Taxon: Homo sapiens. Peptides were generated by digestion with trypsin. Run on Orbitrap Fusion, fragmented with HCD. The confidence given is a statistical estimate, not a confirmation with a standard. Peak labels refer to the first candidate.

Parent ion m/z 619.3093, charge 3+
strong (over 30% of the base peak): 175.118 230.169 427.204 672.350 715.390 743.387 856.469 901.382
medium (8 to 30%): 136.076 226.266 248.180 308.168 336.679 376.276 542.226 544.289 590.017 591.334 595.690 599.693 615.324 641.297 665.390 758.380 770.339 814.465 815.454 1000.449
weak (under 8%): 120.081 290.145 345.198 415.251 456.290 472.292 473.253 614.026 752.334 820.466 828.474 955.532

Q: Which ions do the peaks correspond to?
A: b6+ at 743.387, b5+ at 672.350, y1+ at 175.118, whole tag at 230.169, y3+ at 427.204, b7+ at 856.469, y7+ at 901.382, a6+ at 715.390, b3+ at 544.289, y6+ at 770.339, y5+ at 641.297, y8+ at 1000.449, b4+ at 615.324, y4+ at 542.226, y2+ at 290.145, a7+ at 828.474, b8+ at 955.532, b2+ at 415.251, y6-H2O+ at 752.334

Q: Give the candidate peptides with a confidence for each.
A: [TMT6plex]-GQEAGALVMEVDHDR
Posterior probability: 99%

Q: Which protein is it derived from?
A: Ankyrin repeat domain-containing protein 13D (ANKRD13D, Q6ZTN6), residues 179 to 193.

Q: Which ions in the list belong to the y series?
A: y1, y2, y3, y4, y5, y6, y7 and y8.

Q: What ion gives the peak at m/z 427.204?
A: mz=427.204; ion=y3+; description=the last 3 residues (HDR), charge 1+